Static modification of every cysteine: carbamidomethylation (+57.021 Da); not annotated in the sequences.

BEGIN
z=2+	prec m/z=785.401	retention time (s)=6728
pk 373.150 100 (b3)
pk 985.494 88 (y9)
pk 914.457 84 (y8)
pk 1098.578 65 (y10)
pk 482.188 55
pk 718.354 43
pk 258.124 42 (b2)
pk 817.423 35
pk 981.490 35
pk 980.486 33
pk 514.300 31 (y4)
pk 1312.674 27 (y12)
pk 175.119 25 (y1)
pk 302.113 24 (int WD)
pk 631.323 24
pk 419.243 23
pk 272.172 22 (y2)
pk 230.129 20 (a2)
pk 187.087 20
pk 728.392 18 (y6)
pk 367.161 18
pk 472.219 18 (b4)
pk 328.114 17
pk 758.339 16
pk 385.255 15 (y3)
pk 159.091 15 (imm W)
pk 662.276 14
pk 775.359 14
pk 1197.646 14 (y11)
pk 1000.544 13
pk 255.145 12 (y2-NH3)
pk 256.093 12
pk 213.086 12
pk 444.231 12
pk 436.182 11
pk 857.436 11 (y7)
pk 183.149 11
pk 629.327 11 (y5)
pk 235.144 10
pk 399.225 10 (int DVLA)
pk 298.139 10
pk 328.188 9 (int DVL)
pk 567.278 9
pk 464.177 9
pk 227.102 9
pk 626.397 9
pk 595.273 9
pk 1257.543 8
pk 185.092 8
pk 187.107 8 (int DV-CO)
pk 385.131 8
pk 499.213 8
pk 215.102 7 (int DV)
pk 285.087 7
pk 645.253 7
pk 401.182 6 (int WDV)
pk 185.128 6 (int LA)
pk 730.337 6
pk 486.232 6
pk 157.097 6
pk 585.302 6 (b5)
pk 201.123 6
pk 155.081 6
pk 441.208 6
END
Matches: {"AWDVLAGEVDELPR": "secure"}
Explained intensity: 55%
Cleavages seen: 12 of 13
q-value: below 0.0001
Source protein: Endolytic murein transglycosylase (mltG, Q5LR61)
Residues: 185-198
Taxon: Ruegeria pomeroyi
Measured neutral mass: 1568.787 Da

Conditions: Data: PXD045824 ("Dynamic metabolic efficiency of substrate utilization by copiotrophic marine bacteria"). The study's record names Alteromonas macleodii and Ruegeria pomeroyi DSS-3. Experimental condition: strain: DSS-3; material: cells; medium: glucose + acetate. The sample was digested using trypsin. For these measurements the instrument was Orbitrap Fusion.